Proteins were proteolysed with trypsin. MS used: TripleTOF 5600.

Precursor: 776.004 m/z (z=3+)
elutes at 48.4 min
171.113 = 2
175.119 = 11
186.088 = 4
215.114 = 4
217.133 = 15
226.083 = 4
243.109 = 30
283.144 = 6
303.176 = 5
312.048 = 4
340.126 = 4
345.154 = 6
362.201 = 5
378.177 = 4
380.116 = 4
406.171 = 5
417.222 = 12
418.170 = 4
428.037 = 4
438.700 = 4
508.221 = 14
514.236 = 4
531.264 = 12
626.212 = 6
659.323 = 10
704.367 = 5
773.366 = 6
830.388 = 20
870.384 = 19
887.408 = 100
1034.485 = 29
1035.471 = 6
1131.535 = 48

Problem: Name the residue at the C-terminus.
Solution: The residue is arginine (R).

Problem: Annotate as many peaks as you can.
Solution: 175.119 y1, 186.088 internal-GQ, 215.114 a3, 226.083 b3-NH3, 243.109 b3, 303.176 y2, 378.177 a4, 406.171 b4, 417.222 y3, 514.236 y4-NH3, 531.264 y4, 659.323 y5, 773.366 y6, 830.388 y7, 870.384 y8-NH3, 887.408 y8, 1034.485 y9, 1131.535 y10

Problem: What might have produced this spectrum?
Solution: GGQYFGGGQNDNPFGGNQNNQR
Reliability: 0.99
Other contenders: none close

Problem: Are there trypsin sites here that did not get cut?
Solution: Missed sites: 0.